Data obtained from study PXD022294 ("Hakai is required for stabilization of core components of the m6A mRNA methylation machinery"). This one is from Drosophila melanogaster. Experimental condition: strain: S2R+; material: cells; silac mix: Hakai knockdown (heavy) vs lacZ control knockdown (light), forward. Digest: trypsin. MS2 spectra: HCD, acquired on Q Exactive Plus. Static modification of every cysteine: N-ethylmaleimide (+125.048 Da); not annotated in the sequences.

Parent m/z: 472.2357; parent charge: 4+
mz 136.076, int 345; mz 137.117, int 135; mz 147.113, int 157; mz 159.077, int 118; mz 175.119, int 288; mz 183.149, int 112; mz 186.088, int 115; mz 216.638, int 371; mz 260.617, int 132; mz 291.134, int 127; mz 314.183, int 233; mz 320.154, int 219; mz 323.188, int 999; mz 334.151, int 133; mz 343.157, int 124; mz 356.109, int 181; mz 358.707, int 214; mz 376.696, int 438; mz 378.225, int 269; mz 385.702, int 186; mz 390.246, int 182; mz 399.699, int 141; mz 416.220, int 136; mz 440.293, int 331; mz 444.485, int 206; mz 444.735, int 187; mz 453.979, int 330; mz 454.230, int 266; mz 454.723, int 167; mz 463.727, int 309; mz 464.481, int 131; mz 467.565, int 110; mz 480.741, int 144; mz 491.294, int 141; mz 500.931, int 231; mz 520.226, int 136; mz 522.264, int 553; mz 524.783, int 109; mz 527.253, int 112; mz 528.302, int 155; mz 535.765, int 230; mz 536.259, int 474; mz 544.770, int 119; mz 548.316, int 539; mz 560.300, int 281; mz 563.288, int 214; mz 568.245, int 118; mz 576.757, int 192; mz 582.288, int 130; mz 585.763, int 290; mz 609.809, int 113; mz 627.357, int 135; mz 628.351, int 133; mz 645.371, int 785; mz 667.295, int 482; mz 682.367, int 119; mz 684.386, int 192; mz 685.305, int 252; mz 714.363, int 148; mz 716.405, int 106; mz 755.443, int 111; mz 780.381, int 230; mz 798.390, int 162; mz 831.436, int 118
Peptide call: EHRDFIQEDAPGTSKR (almost certain, 99%)
Mods: none
Molecular formula: C79H124N26O28
Calculated monoisotopic mass: 1884.9078 Da
Mass error: +3.1 ppm
Share of listed intensity explained: 53%
Backbone bonds with an ion: 10 of 15
Order not fixed by the main ion series: E1-F5, S14-K15
Annotation:
175.12  y1
390.25  y3
491.29  y4
548.32  y5
645.37  y6
323.19  y6^2
716.41  y7
358.71  y7^2
831.44  y8
416.22  y8^2
480.74  y9^2
544.77  y10^2
685.31  b5
343.16  b5^2
798.39  b6
399.70  b6^2
463.73  b7^2
585.76  b9^2
627.36  y6-18
314.18  y6-18^2
535.77  y10-18^2
536.26  y10-17^2
520.23  b4-18
260.62  b4-18^2
667.30  b5-18
334.15  b5-18^2
780.38  b6-18
454.72  b7-18^2
576.76  b9-18^2
159.08  int. GT